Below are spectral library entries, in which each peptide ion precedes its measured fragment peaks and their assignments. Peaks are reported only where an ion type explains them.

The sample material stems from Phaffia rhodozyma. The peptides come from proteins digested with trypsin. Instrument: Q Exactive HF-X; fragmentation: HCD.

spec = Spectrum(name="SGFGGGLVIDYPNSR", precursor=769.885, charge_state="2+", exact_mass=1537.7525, productMz=[120.081, 136.075, 175.119, 445.182, 473.246, 558.267, 636.309, 751.333, 864.419, 963.489, 1116.560, 1133.591, 1247.627], height=[100, 20, 36, 16, 33, 23, 93, 33, 55, 48, 24, 14, 15], label=["F immonium", "Y immonium", "y1", "b6-H2O", "y4", "b7-H2O", "y5", "y6", "y7", "y8", "y10-NH3", "y10", "y12"])
Est. probability: 99%

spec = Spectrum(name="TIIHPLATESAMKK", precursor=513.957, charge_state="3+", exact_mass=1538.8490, productMz=[110.072, 129.102, 130.086, 147.113, 187.144, 215.139, 275.207, 286.176, 538.294, 564.318, 606.825, 693.357, 746.453, 794.406, 865.441, 1075.580], height=[26, 41, 16, 24, 100, 19, 7, 7, 11, 13, 11, 8, 7, 7, 9, 40], label=["H immonium", "y1-H2O", "y1-NH3", "y1", "a2", "b2", "y2", "int(LAT)", "y10(2+)", "y5", "y11(2+)", "y6", "b7", "y7", "y8", "y10"])
Est. probability: 99%

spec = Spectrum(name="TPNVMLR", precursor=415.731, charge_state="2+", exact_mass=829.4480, productMz=[171.113, 175.119, 199.108, 271.176, 288.203, 356.694, 365.207, 419.243, 518.312, 615.331, 632.354], height=[24, 37, 20, 9, 20, 21, 68, 40, 44, 12, 100], label=["a2", "y1", "b2", "y2-NH3", "y2", "y6-NH3(2+)", "y6(2+)", "y3", "y4", "y5-NH3", "y5"])
Est. probability: 99%